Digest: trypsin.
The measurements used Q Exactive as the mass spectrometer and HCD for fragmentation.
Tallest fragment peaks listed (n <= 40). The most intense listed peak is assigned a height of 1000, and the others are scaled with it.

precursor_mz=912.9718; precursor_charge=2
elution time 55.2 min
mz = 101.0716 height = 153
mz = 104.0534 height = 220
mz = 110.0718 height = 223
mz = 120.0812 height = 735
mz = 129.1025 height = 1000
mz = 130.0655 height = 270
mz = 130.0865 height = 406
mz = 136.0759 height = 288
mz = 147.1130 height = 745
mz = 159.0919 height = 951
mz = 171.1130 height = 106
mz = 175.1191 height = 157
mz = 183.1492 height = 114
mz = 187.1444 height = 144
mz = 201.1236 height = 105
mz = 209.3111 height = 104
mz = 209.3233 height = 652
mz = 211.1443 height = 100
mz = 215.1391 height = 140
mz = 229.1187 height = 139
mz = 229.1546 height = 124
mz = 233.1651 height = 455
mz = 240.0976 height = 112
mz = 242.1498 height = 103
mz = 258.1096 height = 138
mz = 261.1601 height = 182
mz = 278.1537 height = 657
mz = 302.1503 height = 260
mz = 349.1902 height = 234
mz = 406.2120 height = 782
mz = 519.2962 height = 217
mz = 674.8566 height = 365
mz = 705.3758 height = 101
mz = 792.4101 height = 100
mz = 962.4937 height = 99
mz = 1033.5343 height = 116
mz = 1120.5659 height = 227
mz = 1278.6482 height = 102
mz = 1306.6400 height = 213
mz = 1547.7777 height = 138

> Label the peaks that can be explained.
y1 at 147.1130 | y2 at 278.1537 | y3 at 349.1902 | y4 at 406.2120 | y5 at 519.2962 | y6 at 705.3758 | y7 at 792.4101 | y12^2 at 674.8566 | b2 at 261.1601 | b8 at 962.4937 | b9 at 1033.5343 | b10 at 1120.5659 | b11 at 1306.6400 | b14 at 1547.7777 | y1-18 at 129.1025 | y1-17 at 130.0865 | a2 at 233.1651 | a11 at 1278.6482 | int. LG at 171.1130 | int. LT-28 at 187.1444 | int. LT at 215.1391 | int. LGA at 242.1498 | immonium M at 104.0534 | immonium F at 120.0812 | immonium W at 159.0919

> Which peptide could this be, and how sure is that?
FLTDSRELASWLGAMK
Estimated confidence: 99%
Other candidates: none close